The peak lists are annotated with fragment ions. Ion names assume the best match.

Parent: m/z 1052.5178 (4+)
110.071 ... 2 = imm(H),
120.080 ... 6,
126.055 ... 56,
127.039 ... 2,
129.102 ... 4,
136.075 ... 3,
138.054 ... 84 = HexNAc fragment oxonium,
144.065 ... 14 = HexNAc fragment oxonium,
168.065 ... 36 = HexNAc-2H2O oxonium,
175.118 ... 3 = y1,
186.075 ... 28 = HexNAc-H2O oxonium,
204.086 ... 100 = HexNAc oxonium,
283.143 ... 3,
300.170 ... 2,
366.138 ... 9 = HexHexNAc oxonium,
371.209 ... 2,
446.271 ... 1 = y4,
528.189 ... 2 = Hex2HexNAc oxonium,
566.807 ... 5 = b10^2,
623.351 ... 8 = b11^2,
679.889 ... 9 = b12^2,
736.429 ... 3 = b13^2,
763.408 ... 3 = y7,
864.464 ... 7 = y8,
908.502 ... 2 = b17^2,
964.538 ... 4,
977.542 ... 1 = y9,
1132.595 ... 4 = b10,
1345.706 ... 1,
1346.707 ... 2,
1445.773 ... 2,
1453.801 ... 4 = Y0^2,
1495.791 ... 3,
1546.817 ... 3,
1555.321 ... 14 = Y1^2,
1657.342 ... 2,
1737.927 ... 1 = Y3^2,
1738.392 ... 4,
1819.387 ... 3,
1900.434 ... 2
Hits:
#1 LSLHRPALEDLLLGSEAN(+1298.48)LTCTLTGLR isolated at M+2: strong, 90%
Mods: an N-glycan of composition HexNAc4Hex3 on N18
Chemical formula: C176H298N40O75S
Calculated monoisotopic mass: 4204.0455 Da
Backbone bonds with an ion: 10 of 26
Measured neutral mass: 4206.042 Da (M+2 peak)

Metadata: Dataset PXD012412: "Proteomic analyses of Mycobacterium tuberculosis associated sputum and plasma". The study's record names Mycobacterium tuberculosis and Homo sapiens. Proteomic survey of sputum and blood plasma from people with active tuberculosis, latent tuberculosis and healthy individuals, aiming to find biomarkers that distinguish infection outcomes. Sample conditions: extract: FASP tryptic digest. The digesting enzyme was trypsin. Acquisition: HCD on Q Exactive.